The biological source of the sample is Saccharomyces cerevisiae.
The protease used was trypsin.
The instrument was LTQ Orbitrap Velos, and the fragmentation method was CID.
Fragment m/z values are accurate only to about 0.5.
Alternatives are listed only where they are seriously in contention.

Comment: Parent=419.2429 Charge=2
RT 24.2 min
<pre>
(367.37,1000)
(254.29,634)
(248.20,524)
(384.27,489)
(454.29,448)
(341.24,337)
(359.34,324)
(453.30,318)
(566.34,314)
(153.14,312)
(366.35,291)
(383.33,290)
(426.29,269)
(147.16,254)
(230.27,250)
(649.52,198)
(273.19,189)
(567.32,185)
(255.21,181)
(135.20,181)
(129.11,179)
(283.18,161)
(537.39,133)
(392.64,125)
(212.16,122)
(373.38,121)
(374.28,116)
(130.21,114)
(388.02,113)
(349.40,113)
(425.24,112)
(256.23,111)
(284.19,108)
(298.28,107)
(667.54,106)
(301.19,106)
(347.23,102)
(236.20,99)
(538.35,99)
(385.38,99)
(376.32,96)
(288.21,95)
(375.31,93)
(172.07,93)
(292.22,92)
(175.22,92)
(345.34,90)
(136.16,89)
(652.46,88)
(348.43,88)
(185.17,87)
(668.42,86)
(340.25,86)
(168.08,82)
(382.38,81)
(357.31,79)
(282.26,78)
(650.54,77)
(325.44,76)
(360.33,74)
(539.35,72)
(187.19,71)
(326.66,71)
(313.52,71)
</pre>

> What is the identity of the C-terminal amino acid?
The residue is lysine (K).

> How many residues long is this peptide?
The peptide is 8 residues long.

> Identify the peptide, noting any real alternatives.
QGDGLLTK(+6) (prob. 0.99)

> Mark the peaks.
135.20 is y1-H2O+; 153.14 is y1+; 168.08 is b2-H2O+; 254.29 is y2+; 273.19 is a3+; 283.18 is b3-H2O+; 301.19 is b3+; 340.25 is b4-H2O+; 367.37 is y3+; 453.30 is b5-H2O+; 537.39 is y5+; 566.34 is b6-H2O+; 652.46 is y6+

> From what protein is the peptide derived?
26S proteasome regulatory subunit RPN7 (RPN7, Q06103), residues 406 to 413.

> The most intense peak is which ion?
That's y3+ at m/z 367.37, in other words the last 3 residues (LTK), charge 1+.

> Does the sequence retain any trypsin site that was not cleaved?
Missed cleavages: none.

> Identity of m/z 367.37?
m/z 367.37, ion y3+, the last 3 residues (LTK), charge 1+.